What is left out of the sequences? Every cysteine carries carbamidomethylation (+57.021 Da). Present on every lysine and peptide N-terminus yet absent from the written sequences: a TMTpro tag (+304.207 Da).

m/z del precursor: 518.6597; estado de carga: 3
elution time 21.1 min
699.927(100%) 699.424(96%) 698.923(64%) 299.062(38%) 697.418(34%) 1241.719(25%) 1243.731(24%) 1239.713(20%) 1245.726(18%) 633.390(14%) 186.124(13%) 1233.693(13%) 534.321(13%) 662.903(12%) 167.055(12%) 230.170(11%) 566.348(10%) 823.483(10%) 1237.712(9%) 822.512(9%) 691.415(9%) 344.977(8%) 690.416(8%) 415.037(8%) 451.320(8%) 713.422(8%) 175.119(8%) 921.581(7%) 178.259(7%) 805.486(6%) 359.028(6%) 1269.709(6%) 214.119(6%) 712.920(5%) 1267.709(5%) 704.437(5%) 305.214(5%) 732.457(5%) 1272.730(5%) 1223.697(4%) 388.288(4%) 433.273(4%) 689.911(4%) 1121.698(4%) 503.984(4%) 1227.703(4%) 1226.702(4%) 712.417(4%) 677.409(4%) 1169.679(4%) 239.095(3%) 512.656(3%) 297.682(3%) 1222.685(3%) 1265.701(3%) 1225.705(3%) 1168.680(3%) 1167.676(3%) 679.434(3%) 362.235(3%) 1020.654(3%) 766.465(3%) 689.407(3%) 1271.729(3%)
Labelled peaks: 175.119 y1+, 305.214 intact tag, 362.235 b1+, 433.273 b2+, 512.656 precursor-H2O+++, 534.321 b3+, 633.390 b4+, 704.437 y4-NH3+, 732.457 b5+, 805.486 y5-NH3+, 822.512 y5+, 921.581 y6+, 1020.654 y7+, 1121.698 y8+
Matches:
* GATVVTGGKR	90%
Elemental formula: C55[13C]14H122N16[15N]4O19 | Monoisotopic mass: 1552.9546 Da | Precursor error: +1.7 ppm | Intensity explained: 12% | Cleavages seen: 6 of 9

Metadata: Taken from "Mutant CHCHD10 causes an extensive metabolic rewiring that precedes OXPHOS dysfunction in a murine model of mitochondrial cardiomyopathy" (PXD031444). The sample originates from Mus musculus. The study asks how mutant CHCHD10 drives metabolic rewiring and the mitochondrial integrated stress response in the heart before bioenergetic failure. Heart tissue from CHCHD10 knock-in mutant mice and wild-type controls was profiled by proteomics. Experimental condition: material: heart. Protease for the digest: trypsin. These are HCD spectra acquired on Orbitrap Fusion Lumos.